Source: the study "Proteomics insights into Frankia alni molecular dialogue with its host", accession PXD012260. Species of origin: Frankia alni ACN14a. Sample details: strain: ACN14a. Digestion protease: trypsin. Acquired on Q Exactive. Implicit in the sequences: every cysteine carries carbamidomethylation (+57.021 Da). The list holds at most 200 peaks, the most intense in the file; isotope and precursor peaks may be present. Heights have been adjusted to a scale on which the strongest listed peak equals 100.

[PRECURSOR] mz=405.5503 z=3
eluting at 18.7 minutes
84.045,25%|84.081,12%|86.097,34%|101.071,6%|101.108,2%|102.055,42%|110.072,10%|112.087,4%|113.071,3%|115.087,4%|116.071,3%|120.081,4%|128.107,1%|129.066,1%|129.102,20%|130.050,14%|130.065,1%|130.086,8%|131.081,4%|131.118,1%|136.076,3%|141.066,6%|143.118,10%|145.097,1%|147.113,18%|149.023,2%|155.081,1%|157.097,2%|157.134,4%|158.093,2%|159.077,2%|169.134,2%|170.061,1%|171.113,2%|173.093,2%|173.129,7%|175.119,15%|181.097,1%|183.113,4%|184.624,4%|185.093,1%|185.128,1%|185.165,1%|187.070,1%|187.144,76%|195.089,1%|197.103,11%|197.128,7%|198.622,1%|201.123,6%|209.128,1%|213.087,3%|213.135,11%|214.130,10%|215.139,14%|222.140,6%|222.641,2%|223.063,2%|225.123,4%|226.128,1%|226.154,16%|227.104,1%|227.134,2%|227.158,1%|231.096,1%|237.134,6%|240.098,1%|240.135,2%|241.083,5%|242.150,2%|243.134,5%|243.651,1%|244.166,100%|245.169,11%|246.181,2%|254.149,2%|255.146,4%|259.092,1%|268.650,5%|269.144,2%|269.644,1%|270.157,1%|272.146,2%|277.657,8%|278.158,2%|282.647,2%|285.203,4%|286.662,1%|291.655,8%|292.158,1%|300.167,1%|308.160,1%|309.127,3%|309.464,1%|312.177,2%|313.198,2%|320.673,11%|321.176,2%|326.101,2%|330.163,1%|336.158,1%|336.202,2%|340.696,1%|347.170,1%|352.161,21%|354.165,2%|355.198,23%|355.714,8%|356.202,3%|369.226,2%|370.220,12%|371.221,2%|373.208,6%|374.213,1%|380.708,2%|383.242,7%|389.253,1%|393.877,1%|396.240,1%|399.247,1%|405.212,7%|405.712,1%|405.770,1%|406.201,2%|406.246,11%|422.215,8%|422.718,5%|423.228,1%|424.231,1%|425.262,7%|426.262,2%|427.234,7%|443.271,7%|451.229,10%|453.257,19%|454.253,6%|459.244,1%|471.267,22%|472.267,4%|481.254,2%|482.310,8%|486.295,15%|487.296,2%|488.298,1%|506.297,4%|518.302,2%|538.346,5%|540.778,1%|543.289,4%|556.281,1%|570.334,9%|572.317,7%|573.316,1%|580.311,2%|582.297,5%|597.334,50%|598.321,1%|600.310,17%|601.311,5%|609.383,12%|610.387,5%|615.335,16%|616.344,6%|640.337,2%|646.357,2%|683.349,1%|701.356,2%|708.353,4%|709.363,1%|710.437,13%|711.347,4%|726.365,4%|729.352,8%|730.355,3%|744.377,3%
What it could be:
#1 GRVGTEELEPK [very high, 99%]
Modifications: none; Precursor error: -1.0 ppm; Matched intensity: 50%; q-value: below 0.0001; Taxon: Frankia alni; Order taken from the database: G1-R2
What each peak is: 244.166: y2 | 102.055: imm(E) | 86.097: imm(L/I) | 84.045: imm(E-H2O) | 355.198: y3-H2O | 471.267: b5 | 129.102: y1-H2O | 453.257: b5-H2O | 147.113: y1 | 600.310: b6 | 615.335: y5 | 226.154: y2-H2O | 486.295: y4 | 370.220: b4 | 84.081: imm(K-NH3) | 197.103: b2-NH3 | 245.169: y2 M+1 | 214.130: b2 | 729.352: b7 | 130.086: y1-NH3 | 291.655: b6-H2O++ | 572.317: a6 | 443.271: a5 | 373.208: y3 | 141.066: internal GT-H2O | 616.344: y5 M+1 | 241.083: internal EE-H2O | 582.297: b6-H2O | 243.134: internal EL | 601.311: b6 M+1 | 285.203: a3 | 726.365: y6-H2O | 711.347: b7-H2O | 112.087: imm(R-NH3) | 472.267: b5 M+1 | 225.123: internal EL-H2O | 131.081: internal GT-CO | 730.355: b7 M+1 | 356.202: y3-H2O M+1 | 213.087: internal TE-H2O | 744.377: y6 | 487.296: y4 M+1 | 313.198: b3 | 701.356: a7 | 227.134: b5-H2O++ | 101.108: imm(K) | 159.077: internal GT | 157.097: internal VG | 371.221: b4 M+1 | 259.092: internal EE | 243.651: y4++ | 573.316: a6 M+1 | 226.128: internal EL-H2O M+1 | 227.158: y2-H2O M+1 | 488.298: y4 M+2 | 374.213: y3 M+1 | 231.096: internal TE | 227.104: internal EP | 292.158: b6-H2O++ M+1
Looks chimeric with: TLDVHVK, charge 2, m/z 406.24; its peaks: 215.139: b2 | 246.181: y2 | 330.163: b3 | 383.242: y3 | 482.310: y4 | 597.334: y5